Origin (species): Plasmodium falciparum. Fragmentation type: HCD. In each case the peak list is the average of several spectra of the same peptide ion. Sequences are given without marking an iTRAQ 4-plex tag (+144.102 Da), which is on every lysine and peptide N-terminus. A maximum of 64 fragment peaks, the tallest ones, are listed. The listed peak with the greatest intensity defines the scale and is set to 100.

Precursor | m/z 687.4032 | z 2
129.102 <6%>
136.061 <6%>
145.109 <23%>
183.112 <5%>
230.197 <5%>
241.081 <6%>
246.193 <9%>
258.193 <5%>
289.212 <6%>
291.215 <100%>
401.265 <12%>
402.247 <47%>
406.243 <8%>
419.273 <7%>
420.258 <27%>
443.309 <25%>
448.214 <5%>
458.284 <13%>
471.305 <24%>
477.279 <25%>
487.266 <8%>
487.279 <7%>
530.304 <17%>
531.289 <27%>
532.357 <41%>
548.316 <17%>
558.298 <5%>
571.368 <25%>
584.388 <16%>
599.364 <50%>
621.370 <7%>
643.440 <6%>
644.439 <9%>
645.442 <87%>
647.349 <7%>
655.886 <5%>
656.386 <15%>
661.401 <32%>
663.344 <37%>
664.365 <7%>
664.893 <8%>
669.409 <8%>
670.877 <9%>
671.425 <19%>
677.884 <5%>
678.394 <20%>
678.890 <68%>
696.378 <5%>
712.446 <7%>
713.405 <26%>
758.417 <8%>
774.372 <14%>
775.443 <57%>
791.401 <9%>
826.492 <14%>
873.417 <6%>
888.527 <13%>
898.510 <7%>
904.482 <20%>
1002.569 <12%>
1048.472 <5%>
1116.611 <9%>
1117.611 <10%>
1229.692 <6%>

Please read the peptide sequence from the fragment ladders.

The precursor sits at m/z 687.4032 with charge 2+, so the neutral mass is 1372.792 Da.

Here is the y series, read from the C-terminus and starting from water plus a proton (19.018):
y1 291.215: +272.197 = K(+144.10)
y2 420.258: +129.043 = E
y3 548.316: +128.058 = Q
y4 661.401: +113.085 = L/I
y5 775.443: +114.042 = N
y6 888.527: +113.084 = L/I
y7 1002.569: +114.042 = N
y8 1116.611: +114.042 = N
Delta (MH+ - last y): 257.19 = L/I with the terminal +144.10

b-ion ladder, read starting at the N-terminus, from a single proton (1.007):
b1 258.193: +257.186 = L/I with the terminal +144.10
b? 599.364: +341.171 = an unassigned stretch
b? 713.405: +114.041 = N
b? 826.492: +113.087 = L/I
MH+ less water exceeds the last b ion by 529.30, corresponding to an unassigned stretch

Match = INNINLQEK, mass (calc.) = 1372.792 Da. Note that the steps do not separate L from I.

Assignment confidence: 0.99
Assigned peaks: 145.109 = intact tag, 230.197 = a1, 258.193 = b1, 291.215 = y1, 402.247 = y2-H2O, 420.258 = y2, 458.284 = a3, 530.304 = y3-H2O, 531.289 = y3-NH3, 548.316 = y3, 571.368 = a4, 599.364 = b4, 661.401 = y4, 678.394 = precursor-H2O^2, 678.890 = precursor-NH3^2, 696.378 = b5-NH3, 713.405 = b5, 758.417 = y5-NH3, 775.443 = y5, 826.492 = b6, 888.527 = y6, 1002.569 = y7, 1116.611 = y8, 1117.611 = y8 M+1